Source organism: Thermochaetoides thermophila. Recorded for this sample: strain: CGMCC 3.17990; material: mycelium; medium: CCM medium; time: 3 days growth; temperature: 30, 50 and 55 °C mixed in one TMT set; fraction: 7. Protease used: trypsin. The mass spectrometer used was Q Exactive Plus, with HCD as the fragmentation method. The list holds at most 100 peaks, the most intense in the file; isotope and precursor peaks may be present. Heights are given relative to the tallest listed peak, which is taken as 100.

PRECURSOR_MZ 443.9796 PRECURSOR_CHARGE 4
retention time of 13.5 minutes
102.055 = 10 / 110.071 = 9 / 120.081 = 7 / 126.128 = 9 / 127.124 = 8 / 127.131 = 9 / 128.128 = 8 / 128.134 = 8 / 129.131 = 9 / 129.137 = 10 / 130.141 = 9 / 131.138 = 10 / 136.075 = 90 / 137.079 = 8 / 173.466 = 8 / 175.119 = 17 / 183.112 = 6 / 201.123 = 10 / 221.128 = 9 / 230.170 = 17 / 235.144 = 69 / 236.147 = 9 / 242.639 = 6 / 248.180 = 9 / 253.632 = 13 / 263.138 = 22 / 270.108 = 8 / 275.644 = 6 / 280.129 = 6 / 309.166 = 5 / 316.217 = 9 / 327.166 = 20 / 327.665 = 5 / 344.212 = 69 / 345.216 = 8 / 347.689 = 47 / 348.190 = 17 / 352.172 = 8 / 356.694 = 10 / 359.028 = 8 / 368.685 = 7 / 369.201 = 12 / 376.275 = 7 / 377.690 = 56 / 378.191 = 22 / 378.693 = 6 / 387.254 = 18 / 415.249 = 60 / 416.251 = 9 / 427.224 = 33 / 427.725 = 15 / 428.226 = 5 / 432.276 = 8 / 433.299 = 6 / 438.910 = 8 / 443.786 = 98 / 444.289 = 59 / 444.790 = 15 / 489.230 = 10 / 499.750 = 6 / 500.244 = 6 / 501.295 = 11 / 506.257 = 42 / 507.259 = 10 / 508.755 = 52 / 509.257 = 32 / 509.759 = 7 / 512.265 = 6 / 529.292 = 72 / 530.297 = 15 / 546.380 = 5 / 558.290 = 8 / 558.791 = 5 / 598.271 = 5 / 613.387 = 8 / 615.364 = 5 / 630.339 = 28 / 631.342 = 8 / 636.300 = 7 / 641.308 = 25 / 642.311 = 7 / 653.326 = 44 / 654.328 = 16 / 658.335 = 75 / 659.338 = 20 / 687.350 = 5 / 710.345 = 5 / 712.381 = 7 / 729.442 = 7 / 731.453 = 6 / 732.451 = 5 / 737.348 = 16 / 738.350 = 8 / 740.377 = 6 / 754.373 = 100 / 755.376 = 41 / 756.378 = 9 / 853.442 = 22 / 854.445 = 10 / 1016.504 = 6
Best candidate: [TMT6plex]-NANEVYVTFHH[Carbamidomethyl]R [90%]
PTMs: a TMT 6/10/11-plex tag on the N-terminus and carbamidomethylation on H11 | Chemical formula: C76[13C]4H118N23[15N]O22 | Precursor mass error: -3.6 ppm | Matched intensity: 79% | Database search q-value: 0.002 | Source protein: Glucoamylase (CTHT_0002240, G0RZA2) | Position in protein: 561-572 | Neutral mass: 1771.889 Da
Fragment annotation:
- 175.119: y1
- 369.201: y2
- 506.257: y3
- 253.632: y3(2+)
- 653.326: y4
- 327.166: y4(2+)
- 754.373: y5
- 377.690: y5(2+)
- 853.442: y6
- 427.224: y6(2+)
- 1016.504: y7
- 508.755: y7(2+)
- 558.290: y8(2+)
- 344.212: b1
- 415.249: b2
- 529.292: b3
- 658.335: b4
- 352.172: y2-NH3
- 489.230: y3-NH3
- 636.300: y4-NH3
- 737.348: y5-NH3
- 368.685: y5-H2O(2+)
- 499.750: y7-H2O(2+)
- 500.244: y7-NH3(2+)
- 512.265: b3-NH3
- 641.308: b4-NH3
- 740.377: b5-NH3
- 316.217: a1
- 387.254: a2
- 501.295: a3
- 630.339: a4
- 183.112: VT-H2O internal
- 201.123: VT internal
- 235.144: VY-CO internal
- 263.138: VY internal
- 348.190: VTF internal
- 102.055: Imm-E
- 110.071: Imm-H
- 120.081: Imm-F
- 136.075: Imm-Y
- 230.170: whole tag
- 126.128: reporter ion
- 127.124: reporter ion
- 127.131: reporter ion
- 128.128: reporter ion
- 128.134: reporter ion
- 129.131: reporter ion
- 129.137: reporter ion
- 130.141: reporter ion
- 131.138: reporter ion
- 137.079: Imm-Y isotope
- 236.147: VY-CO internal isotope
- 327.665: y4(2+) isotope
- 345.216: b1 isotope
- 378.191: y5(2+) isotope
- 378.693: y5(2+) 2nd isotope
- 416.251: b2 isotope
- 427.725: y6(2+) isotope
- 428.226: y6(2+) 2nd isotope
- 507.259: y3 isotope
- 509.257: y7(2+) isotope
- 509.759: y7(2+) 2nd isotope
- 530.297: b3 isotope
- 558.791: y8(2+) isotope
- 631.342: a4 isotope
- 642.311: b4-NH3 isotope
- 654.328: y4 isotope
- 659.338: b4 isotope
- 738.350: y5-NH3 isotope
- 755.376: y5 isotope
- 756.378: y5 2nd isotope
- 854.445: y6 isotope